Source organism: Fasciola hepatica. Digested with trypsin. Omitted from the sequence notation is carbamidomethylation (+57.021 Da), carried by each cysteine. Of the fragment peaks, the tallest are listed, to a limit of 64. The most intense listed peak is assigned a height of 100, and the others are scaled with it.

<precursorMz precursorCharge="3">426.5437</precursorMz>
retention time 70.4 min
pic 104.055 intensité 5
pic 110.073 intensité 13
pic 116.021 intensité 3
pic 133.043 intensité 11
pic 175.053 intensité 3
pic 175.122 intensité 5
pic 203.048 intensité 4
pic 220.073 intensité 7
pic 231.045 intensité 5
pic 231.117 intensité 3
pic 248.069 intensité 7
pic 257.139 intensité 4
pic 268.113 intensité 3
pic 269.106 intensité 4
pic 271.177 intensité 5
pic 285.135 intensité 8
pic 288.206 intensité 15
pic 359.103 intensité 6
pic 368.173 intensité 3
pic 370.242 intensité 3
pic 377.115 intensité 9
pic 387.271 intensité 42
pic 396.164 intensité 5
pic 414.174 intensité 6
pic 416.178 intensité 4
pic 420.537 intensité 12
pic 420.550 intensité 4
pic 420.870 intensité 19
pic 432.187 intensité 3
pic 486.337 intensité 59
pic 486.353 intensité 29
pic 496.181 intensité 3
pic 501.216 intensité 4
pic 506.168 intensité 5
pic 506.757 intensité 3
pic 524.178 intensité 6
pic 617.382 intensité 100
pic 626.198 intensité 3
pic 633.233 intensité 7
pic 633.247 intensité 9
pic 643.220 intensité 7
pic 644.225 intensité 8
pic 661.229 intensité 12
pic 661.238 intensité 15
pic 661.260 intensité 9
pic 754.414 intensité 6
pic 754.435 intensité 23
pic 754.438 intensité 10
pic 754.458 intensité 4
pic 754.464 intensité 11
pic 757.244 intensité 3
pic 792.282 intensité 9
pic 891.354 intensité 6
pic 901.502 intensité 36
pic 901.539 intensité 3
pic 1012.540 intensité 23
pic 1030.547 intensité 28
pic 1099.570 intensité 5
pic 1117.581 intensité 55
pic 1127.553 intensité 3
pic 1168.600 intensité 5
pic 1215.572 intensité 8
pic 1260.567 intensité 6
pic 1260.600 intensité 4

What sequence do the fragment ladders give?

Precursor m/z 426.5437, charge 3+, neutral mass 1276.609 Da.

y ladder (C-terminus first), start = water + proton (19.018):
y2 288.206: +269.188 = a gap that could be L/I + R
y3 387.271: +99.065 = V
y4 486.337: +99.066 = V
y5 617.382: +131.045 = M
y6 754.438: +137.056 = H
y7 901.502: +147.064 = F
y8 1030.547: +129.045 = E
y9 1117.581: +87.034 = S
From the last y ion to the whole peptide (MH+): 160.04 = C(+57.02)

b ions in order from the N-terminus, measured from a proton (1.007):
b2 248.069: +247.062 = a gap that could be C(+57.02) + S
b3 377.115: +129.046 = E
b4 524.178: +147.063 = F
b5 661.238: +137.060 = H
b6 792.282: +131.044 = M
b7 891.354: +99.072 = V
Between the last b ion and the whole peptide (MH+ - H2O): 368.25 = a stretch that the mass alone does not identify

Result: CSEFHMVV[269.188 Da], incomplete where a mass is shown.

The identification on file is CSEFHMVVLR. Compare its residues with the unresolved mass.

Gap 269.188 -> LR (269.185)
The peptide's calculated mass is 1276.606 Da.

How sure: firm, 99%
Explained peaks:
* 288.206 = y2
* 387.271 = y3
* 486.337 = y4
* 617.382 = y5
* 754.438 = y6
* 901.502 = y7
* 1030.547 = y8
* 1117.581 = y9
* 248.069 = b2
* 377.115 = b3
* 524.178 = b4
* 661.238 = b5
* 792.282 = b6
* 891.354 = b7
* 271.177 = y2-NH3
* 370.242 = y3-NH3
* 1012.540 = y8-H2O
* 1099.570 = y9-H2O
* 359.103 = b3-H2O
* 506.168 = b4-H2O
* 643.220 = b5-H2O
* 133.043 = a1
* 220.073 = a2
* 633.247 = a5
* 420.537 = prec-H2O+++
* 420.870 = prec-NH3+++
* 231.117 = internal-MV
* 257.139 = internal-FH-CO
* 269.106 = internal-HM
* 285.135 = internal-FH
* 368.173 = internal-HMV
* 396.164 = internal-EFH-H2O
* 414.174 = internal-EFH
* 416.178 = internal-FHM
* 104.055 = M immonium
* 110.073 = H immonium